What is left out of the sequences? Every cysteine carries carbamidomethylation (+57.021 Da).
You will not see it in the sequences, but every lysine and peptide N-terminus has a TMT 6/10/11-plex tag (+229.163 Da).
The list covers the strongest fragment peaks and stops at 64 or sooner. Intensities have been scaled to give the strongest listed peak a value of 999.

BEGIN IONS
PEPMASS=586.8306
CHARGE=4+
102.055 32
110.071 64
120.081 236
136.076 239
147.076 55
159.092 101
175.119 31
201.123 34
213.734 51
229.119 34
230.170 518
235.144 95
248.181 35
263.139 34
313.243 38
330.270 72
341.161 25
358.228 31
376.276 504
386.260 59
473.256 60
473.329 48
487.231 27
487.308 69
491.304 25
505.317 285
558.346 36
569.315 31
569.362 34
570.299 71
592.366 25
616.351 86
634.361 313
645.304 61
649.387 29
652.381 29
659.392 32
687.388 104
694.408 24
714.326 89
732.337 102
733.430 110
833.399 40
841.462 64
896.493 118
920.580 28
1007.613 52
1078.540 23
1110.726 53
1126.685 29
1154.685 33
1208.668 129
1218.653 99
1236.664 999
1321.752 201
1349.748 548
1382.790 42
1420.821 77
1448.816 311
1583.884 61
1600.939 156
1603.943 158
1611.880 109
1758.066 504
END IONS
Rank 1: QDDGSFKIVYVEEK - 99%
Mods: only the fixed ones
Chemical formula: C98[13C]12H173N20[15N]3O32
Monoisotopic mass: 2343.2931 Da
Intensity explained: 72%
Bonds covered: 11 of 13
From protein: Protein-glutamine gamma-glutamyltransferase K (TGM1, P22735)
Protein positions: 508-521
Species: Homo sapiens
Measured neutral mass: 2343.293 Da
Stretches of unproven order: D3-G4, F6-K7
Peak assignments:
  376.276 y1
  505.317 y2
  634.361 y3
  733.430 y4
  896.493 y5
  358.228 b1
  473.256 b2
  645.304 b4
  732.337 b5
  1236.664 b7
  1349.748 b8
  1448.816 b9
  1611.880 b10
  487.308 y2-H2O
  616.351 y3-H2O
  714.326 b5-H2O
  1218.653 b7-H2O
  1208.668 a7
  1321.752 a8
  1420.821 a9
  1583.884 a10
  201.123 internal VE-CO
  229.119 internal VE
  235.144 internal VY-CO
  263.139 internal VY
  592.366 internal SFK
  649.387 internal GSFK
  102.055 imm(E)
  120.081 imm(F)
  136.076 imm(Y)
  230.170 tag ion

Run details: The material is from Homo sapiens. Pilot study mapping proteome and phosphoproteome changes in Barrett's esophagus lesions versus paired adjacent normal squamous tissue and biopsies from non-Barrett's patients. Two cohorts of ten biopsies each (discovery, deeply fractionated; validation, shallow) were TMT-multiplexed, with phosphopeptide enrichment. Recorded for this sample: material: esophageal biopsy; multiplexed: Barrett's esophagus, paired adjacent normal and non-Barrett's control biopsies. Digest: trypsin. What were the spectra measured on? Q Exactive HF-X. These are deconvoluted peaks, so an ion of higher charge, the precursor included, can appear at its 1+ m/z.